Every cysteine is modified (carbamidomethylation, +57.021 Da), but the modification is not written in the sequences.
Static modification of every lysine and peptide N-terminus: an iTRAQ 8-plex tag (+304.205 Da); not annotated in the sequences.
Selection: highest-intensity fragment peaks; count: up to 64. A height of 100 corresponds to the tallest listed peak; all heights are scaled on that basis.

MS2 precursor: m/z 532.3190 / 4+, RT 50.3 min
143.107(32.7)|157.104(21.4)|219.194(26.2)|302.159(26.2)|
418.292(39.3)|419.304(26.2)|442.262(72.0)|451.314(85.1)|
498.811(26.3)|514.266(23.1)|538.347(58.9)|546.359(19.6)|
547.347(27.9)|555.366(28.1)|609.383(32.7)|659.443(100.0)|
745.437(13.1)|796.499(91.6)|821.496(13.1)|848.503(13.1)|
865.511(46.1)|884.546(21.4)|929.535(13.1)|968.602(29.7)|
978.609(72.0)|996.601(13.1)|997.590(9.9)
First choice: IGAIHSLIFGGFASK
Chance of being right: 99%
Modified residues: only the fixed ones
Molecular formula: C86[13C]14H160N24[15N]2O24
Calculated mass: 2125.2509 Da
Explained intensity: 67%
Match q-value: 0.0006
Source protein: Acyl-CoA synthetase short-chain family member 3, mitochondrial (ACSS3, A0ABI7XHX6)
Location: 288-302
Species: Felis catus
Order not shown by the fragments: G2-A3, I8-F12
Peak assignments:
451.314 → y1
538.347 → y2
609.383 → y3
418.292 → b1
546.359 → b3
659.443 → b4
796.499 → b5
442.262 → b6 2+
996.601 → b7
498.811 → b7 2+
865.511 → b6-H2O
978.609 → b7-H2O

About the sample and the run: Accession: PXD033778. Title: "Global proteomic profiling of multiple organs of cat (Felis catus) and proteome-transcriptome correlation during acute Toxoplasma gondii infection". Taxonomy: Felis catus. Conditions of this sample: time: 7 days post-infection. Protein digestion was performed with trypsin. Run on TripleTOF 5600.